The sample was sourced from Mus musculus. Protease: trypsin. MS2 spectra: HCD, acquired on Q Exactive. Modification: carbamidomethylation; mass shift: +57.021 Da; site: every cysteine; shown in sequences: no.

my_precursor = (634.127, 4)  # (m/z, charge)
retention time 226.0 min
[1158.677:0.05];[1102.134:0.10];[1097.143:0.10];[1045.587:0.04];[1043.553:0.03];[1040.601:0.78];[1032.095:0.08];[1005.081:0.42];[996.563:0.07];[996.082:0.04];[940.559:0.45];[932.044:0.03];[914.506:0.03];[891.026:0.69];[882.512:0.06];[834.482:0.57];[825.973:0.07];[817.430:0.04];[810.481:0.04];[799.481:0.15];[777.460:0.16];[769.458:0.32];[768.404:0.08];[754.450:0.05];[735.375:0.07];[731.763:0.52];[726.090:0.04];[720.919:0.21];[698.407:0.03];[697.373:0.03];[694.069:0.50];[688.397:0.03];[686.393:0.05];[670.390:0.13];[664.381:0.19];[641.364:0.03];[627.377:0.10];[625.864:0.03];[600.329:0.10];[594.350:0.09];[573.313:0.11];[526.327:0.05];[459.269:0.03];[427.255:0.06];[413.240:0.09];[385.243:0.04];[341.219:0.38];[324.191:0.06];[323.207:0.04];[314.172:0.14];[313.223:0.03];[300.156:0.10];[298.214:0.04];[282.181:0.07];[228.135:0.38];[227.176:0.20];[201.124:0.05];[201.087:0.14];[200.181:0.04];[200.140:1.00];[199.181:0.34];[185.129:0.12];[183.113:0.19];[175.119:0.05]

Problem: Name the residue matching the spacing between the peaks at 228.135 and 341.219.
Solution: It works out to 113.084, which fits leucine or isoleucine (L/I) (residue mass 113.084).

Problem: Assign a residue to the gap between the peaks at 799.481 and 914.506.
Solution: It works out to 115.025, which fits aspartate (D) (residue mass 115.027).

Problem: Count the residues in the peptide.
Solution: Residue count: 22.

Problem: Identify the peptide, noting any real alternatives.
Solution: NLLLAEVINIIKREDLLNNVAR 0.99

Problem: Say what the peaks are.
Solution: a2 200.14 | y18++ 1040.60 | y15++ 891.03 | y14++ 834.48 | y19+++ 731.76 | y18+++ 694.07 | y16++ 940.56 | y17++ 1005.08 | b3 341.22 | b2 228.14 | internal-LL-CO 199.18 | y20+++ 769.46 | y12++ 720.92 | internal-LL 227.18 | y11++ 664.38 | y13++ 777.46 | y7 799.48 | internal-LAE 314.17 | internal-AE 201.09 | y17+++ 670.39 | internal-LA 185.13 | y5 573.31 | y16+++ 627.38 | y19++ 1097.14 | y10++ 600.33 | internal-AEV 300.16 | y15+++ 594.35 | internal-LAEV 413.24 | y18-NH3++ 1032.10 | y17-NH3++ 996.56 | y14-NH3++ 825.97 | b3-NH3 324.19 | y15-NH3++ 882.51 | internal-LLAE 427.26 | y1 175.12 | y6 686.39 | b3-H2O 323.21 | internal-LLA 298.21 | y17-H2O++ 996.08 | y8 914.51 | a3 313.22 | y16-NH3++ 932.04 | y9 1043.55 | y4 459.27

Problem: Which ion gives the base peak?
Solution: The identity of the m/z 200.140 peak is a2: the first 2 residues (NL), charge 1+, minus CO.

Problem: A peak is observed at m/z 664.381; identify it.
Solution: It is y11++ at m/z 664.381: the last 11 residues (KREDLLNNVAR), charge 2+.

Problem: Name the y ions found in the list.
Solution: y1, y4, y5, y6, y7, y8, y9, y10, y11, y12, y13, y14, y15, y16, y17, y18, y19 and y20.